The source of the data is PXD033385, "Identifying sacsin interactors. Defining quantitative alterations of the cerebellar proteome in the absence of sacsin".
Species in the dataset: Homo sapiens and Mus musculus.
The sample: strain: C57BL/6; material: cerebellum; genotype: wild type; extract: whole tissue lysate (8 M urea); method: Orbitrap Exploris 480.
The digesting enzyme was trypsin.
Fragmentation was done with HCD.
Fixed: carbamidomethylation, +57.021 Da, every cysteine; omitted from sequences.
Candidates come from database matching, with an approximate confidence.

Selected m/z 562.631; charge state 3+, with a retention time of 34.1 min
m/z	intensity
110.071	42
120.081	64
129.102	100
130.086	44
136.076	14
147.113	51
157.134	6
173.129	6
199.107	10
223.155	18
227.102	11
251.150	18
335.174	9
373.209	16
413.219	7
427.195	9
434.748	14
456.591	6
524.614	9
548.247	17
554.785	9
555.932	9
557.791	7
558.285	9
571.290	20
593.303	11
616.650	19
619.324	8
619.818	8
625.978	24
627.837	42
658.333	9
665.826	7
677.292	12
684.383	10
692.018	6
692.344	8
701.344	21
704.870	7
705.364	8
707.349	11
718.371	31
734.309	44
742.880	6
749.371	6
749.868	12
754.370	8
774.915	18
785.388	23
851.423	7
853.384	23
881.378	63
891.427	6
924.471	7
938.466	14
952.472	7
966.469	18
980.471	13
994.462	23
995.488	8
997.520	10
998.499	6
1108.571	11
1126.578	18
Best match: HLYELNRTNPIGMK [high]
Chemical formula: C74H120N22O21S
Bond coverage: 7 of 13
Labelled peaks: {"110.071": "H immonium", "129.102": "y1-H2O", "130.086": "y1-NH3", "136.076": "Y immonium", "147.113": "y1", "223.155": "a2", "251.150": "b2", "335.174": "y3", "571.290": "b9 2+", "619.818": "b10 2+", "627.837": "y11-H2O 2+", "704.870": "b12 2+", "718.371": "y12 2+", "774.915": "y13 2+"}
Further peaks fit a co-eluting peptide: FREDEGFIKEEERPLPEK, 4+, precursor 562.79. Ions: y3 373.209, b4 548.247, b5 677.292, b6 734.309, b7 881.378, b8 994.462, y9 1126.578